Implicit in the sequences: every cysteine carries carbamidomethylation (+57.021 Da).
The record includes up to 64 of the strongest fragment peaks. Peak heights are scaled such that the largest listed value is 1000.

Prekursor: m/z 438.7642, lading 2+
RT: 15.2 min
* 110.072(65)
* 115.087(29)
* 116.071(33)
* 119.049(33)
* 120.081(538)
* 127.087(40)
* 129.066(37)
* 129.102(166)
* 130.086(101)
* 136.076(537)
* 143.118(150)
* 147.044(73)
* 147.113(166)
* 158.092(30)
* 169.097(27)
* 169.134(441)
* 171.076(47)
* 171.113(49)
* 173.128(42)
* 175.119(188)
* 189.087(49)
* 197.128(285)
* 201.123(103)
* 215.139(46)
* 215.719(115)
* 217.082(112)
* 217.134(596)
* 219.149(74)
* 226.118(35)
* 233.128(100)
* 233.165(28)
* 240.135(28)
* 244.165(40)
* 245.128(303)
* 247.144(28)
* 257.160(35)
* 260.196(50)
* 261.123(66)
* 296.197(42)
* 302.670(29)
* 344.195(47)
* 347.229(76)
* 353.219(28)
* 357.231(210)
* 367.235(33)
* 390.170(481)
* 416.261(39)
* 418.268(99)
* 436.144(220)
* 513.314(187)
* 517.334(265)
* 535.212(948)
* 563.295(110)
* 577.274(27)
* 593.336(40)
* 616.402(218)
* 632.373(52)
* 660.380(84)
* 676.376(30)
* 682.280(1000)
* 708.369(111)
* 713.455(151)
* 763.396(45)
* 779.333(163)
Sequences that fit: {"YPVVASLK": "99%"}
Elemental formula: C42H69N9O11 | Share of listed intensity explained: 25% | Backbone bonds with an ion: 7 of 7 | Species: Brachypodium distachyon
Peak annotations:
* 110.072(65) "?"
* 115.087(29) "?"
* 116.071(33) "?"
* 119.049(33) "?"
* 120.081(538) "?"
* 127.087(40) "?"
* 129.066(37) "?"
* 129.102(166) "y1-H2O"
* 130.086(101) "y1-NH3"
* 136.076(537) "imm. Y"
* 143.118(150) "?"
* 147.044(73) "?"
* 147.113(166) "y1"
* 158.092(30) "?"
* 169.097(27) "?"
* 169.134(441) "?"
* 171.076(47) "?"
* 171.113(49) "?"
* 173.128(42) "?"
* 175.119(188) "?"
* 189.087(49) "?"
* 197.128(285) "?"
* 201.123(103) "y4-NH3^2"
* 215.139(46) "?"
* 215.719(115) "?"
* 217.082(112) "?"
* 217.134(596) "?"
* 219.149(74) "?"
* 226.118(35) "?"
* 233.128(100) "a2"
* 233.165(28) "?"
* 240.135(28) "?"
* 244.165(40) "?"
* 245.128(303) "?"
* 247.144(28) "?"
* 257.160(35) "?"
* 260.196(50) "y2"
* 261.123(66) "b2"
* 296.197(42) "int. PVV"
* 302.670(29) "?"
* 344.195(47) "?"
* 347.229(76) "y3"
* 353.219(28) "?"
* 357.231(210) "y7^2"
* 367.235(33) "int. PVVA"
* 390.170(481) "?"
* 416.261(39) "?"
* 418.268(99) "y4"
* 436.144(220) "?"
* 513.314(187) "?"
* 517.334(265) "y5"
* 535.212(948) "?"
* 563.295(110) "?"
* 577.274(27) "?"
* 593.336(40) "?"
* 616.402(218) "y6"
* 632.373(52) "?"
* 660.380(84) "?"
* 676.376(30) "?"
* 682.280(1000) "?"
* 708.369(111) "?"
* 713.455(151) "y7"
* 763.396(45) "?"
* 779.333(163) "?"

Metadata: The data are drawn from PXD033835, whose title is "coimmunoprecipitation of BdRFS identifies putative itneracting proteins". Sample species: Brachypodium distachyon. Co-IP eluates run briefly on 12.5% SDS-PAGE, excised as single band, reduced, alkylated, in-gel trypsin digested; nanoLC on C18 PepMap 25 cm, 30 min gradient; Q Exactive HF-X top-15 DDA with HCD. Experimental condition: material: leaf; health: healthy; extract: co-immunoprecipitation eluate, in-gel trypsin digest. Protease for the digest: trypsin. The fragmentation method was HCD.